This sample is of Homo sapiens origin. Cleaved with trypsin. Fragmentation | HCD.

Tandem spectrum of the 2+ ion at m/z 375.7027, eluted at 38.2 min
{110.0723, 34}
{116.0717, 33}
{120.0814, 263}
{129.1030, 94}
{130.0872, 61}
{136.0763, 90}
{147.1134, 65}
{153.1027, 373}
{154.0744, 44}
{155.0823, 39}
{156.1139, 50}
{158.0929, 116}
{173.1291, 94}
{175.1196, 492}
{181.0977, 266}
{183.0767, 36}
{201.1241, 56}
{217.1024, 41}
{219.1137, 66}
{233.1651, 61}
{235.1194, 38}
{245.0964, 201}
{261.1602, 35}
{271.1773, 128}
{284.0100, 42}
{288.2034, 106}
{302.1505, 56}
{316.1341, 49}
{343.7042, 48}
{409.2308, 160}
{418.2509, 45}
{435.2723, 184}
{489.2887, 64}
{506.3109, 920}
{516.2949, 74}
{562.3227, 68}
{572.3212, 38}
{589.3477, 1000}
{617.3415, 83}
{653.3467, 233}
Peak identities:
175.12  y1
288.20  y2
435.27  y3
506.31  y4
653.35  y5
245.10  b2
316.13  b3
158.09  y1-NH3
271.18  y2-NH3
418.25  y3-NH3
489.29  y4-NH3
589.35  y5-CH4SO
181.10  b2-CH4SO
217.10  a2
343.70  parent-CH4SO++
219.11  int(AF)
233.17  int(FL-CO)
261.16  int(FL)
120.08  Imm-F
Shortlist:
  PM(ox)AFLR (0.99)
Mods: oxidation on M2
Formula: C34H55N9O8S
Calculated mass: 749.3894 Da
Error: +1.9 ppm
Taxon: Homo sapiens